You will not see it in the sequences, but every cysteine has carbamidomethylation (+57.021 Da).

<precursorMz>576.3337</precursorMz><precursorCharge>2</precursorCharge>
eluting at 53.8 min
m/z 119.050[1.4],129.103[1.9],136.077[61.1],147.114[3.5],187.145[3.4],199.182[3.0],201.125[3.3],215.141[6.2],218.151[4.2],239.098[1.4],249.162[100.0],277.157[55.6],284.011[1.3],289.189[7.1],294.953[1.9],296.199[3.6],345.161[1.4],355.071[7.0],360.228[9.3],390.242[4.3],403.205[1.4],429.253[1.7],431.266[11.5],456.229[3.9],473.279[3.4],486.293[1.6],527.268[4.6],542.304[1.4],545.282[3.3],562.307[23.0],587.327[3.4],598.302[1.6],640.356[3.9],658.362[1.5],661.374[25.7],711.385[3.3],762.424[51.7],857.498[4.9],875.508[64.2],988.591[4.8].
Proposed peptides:
1) YLLTVMAAAAK (prob. 0.99)
Modifications: none | Molecular formula: C53H90N12O14S | Cleavages seen: 10 of 10 | Protein match: A disintegrin and metalloproteinase with thrombospondin motifs 4 (ADAMTS4, O75173) | Location: 241-251 | Organism: Homo sapiens | Neutral mass: 1150.653 Da | Stretches of unproven order: none
Explained peaks:
m/z 119.050[1.4] <?>,129.103[1.9] <y1-H2O>,136.077[61.1] <imm Y>,147.114[3.5] <y1>,187.145[3.4] <int. LT-CO>,199.182[3.0] <?>,201.125[3.3] <y2-NH3>,215.141[6.2] <int. LT>,218.151[4.2] <y2>,239.098[1.4] <?>,249.162[100.0] <a2>,277.157[55.6] <b2>,284.011[1.3] <?>,289.189[7.1] <y3>,294.953[1.9] <?>,296.199[3.6] <?>,345.161[1.4] <int. MAAA>,355.071[7.0] <?>,360.228[9.3] <y4>,390.242[4.3] <b3>,403.205[1.4] <int. TVMA>,429.253[1.7] <y9-H2O 2+>,431.266[11.5] <y5>,456.229[3.9] <?>,473.279[3.4] <b4-H2O>,486.293[1.6] <?>,527.268[4.6] <?>,542.304[1.4] <?>,545.282[3.3] <y6-NH3>,562.307[23.0] <y6>,587.327[3.4] <?>,598.302[1.6] <?>,640.356[3.9] <?>,658.362[1.5] <?>,661.374[25.7] <y7>,711.385[3.3] <?>,762.424[51.7] <y8>,857.498[4.9] <y9-H2O>,875.508[64.2] <y9>,988.591[4.8] <y10>.

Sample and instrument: Species: Homo sapiens. Protein cleavage by trypsin. MS2 fragmentation method: HCD.